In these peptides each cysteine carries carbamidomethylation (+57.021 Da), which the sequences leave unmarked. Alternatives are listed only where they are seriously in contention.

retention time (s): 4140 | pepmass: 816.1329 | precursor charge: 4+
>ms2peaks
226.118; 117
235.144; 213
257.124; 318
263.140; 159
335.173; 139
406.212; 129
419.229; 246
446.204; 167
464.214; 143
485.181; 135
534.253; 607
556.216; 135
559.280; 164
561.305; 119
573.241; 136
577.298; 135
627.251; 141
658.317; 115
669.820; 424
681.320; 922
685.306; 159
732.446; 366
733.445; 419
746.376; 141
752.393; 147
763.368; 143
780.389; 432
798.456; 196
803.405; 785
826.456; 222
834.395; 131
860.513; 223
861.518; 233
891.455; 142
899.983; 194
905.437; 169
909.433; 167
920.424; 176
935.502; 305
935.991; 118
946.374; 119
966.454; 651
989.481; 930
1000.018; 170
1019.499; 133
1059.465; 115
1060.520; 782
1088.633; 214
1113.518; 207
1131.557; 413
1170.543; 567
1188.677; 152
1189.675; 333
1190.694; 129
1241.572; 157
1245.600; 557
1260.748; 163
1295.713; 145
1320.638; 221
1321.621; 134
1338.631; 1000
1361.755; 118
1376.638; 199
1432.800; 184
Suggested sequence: VYNSIADAATGESGTAVTSQPAGFGEVFDGSQK
Assignment confidence: 0.99
Modified residues: none | Monoisotopic mass: 3260.5109 Da | Mass error: -2.6 ppm | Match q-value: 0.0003 | Species: Segatella baroniae | Measured neutral mass: 3260.502 Da | Order not fixed by the main ion series: V1-Y2, N3-S4, A6-D7, T10-Q20, G30-K33
Peak annotations: y13 at 1338.631, y6 at 681.320, y9 at 966.454, y5 at 534.253, y11 at 1170.543, y7 at 780.389, y13++ at 669.820, y4 at 419.229, a2 at 235.144, y10 at 1113.518, b9 at 905.437, b4-H2O at 446.204, y8 at 909.433, b2 at 263.140, y12 at 1241.572, b7 at 763.368, b4 at 464.214, b5 at 577.298, b8 at 834.395, int(QP) at 226.118
Looks chimeric with: ANAMNAAWGGQWDLK (2+), giving b3 at 257.124, y4 at 561.305, b6 at 573.241, y7 at 803.405, y8 at 989.481, y9 at 1060.520, y10 at 1131.557, y11 at 1245.600, y12 at 1376.638

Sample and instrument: Sample organism: Segatella baroniae B14. Prevotella bryantii B14 was grown anaerobically with or without monensin (ethanol vehicle control) and sampled over 72 h for label-free proteomics. The design compares monensin-treated and control cultures across time points, with triplicate cultures. Protein extraction, SDS-PAGE, in-gel tryptic digest, STAGE tips; nano-LC (C18, 110 min gradient) on Q Exactive HF-X, label-free quantification with MaxQuant. Conditions of this sample: strain: B14; material: cells; medium: M2-B. Proteolysis was carried out with trypsin. The fragments were produced by HCD.